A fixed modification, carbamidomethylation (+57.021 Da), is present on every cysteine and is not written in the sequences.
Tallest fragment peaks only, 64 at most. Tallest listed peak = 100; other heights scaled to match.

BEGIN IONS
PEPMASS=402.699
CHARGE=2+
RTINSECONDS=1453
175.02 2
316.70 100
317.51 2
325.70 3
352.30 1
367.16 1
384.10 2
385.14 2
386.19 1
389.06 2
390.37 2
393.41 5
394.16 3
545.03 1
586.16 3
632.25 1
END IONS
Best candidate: DGSGANKR
Reliability: 65%
Lower-ranked matches: something else - 35%
Neutral mass: 803.383 Da
Annotated peaks:
y1: 175.02
y6(2+): 316.70

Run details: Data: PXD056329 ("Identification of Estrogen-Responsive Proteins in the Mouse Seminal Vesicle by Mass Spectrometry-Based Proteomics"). Sample: Mus musculus. Experimental condition: strain: CD-1; material: seminal vesicle; health: orchidectomized; treatment: vehicle (corn oil); time: 5 days daily injection, 24 h after last dose. Protease used: trypsin. Recorded on LTQ Orbitrap Velos. The fragment scans are low resolution (about ±0.5 m/z).